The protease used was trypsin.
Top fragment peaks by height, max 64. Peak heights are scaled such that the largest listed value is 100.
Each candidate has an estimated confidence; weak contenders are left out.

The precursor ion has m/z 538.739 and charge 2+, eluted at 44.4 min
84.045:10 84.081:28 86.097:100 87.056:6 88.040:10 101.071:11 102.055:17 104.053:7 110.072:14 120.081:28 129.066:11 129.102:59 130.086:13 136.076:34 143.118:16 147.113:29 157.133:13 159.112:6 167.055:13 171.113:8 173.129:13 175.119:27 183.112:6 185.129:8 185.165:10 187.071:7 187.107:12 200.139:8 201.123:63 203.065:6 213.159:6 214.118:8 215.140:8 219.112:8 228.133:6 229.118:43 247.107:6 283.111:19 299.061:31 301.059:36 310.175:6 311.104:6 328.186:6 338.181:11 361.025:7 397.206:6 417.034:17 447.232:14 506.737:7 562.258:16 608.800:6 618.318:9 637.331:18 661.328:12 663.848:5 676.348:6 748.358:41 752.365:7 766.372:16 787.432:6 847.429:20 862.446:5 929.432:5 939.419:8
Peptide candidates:
#1 M[Oxidation]YEGIEYR | 99%
Modifications: oxidation on M1
Share of listed intensity explained: 32%
Backbone bonds with an ion: 5 of 7
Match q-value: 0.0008
Measured neutral mass: 1075.463 Da
Order not fixed by the main ion series: G4-E6
Interpreted peaks:
84.045	E-H2O immonium
86.097	L/I immonium
102.055	E immonium
104.053	M immonium
136.076	Y immonium
175.119	y1
247.107	b2-CH4SO
283.111	a2
311.104	b2
338.181	y2
506.737	prec-CH4SO++
637.331	y5
748.358	y6-H2O
766.372	y6
929.432	y7